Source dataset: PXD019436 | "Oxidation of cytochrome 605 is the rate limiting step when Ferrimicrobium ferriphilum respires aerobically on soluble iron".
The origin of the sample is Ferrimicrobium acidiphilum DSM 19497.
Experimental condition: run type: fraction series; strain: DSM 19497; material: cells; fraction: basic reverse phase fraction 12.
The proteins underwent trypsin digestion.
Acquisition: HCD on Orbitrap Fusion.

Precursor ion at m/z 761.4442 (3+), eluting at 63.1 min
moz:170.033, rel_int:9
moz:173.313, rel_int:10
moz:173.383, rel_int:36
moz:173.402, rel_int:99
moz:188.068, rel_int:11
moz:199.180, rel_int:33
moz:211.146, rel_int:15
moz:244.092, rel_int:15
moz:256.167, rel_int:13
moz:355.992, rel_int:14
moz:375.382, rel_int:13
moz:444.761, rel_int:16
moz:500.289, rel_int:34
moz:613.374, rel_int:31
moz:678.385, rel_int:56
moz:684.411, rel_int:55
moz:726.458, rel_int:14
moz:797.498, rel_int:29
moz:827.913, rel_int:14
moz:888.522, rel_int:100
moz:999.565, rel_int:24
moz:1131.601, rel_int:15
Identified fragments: 678.385 y6+, 888.522 y8+ +PL, 444.761 y8++, 1131.601 y10+ +DQ, 726.458 b7+, 999.565 y9-NH3+, 199.180 a2+, 211.146 int(IP), 244.092 int(QD), 256.167 int(AAL), 500.289 int(PLFAA), 613.374 int(PLFAAL)
Top hit: LIPLFAALALQDQPLPLYASK (possible)
Neutral mass: 2281.311 Da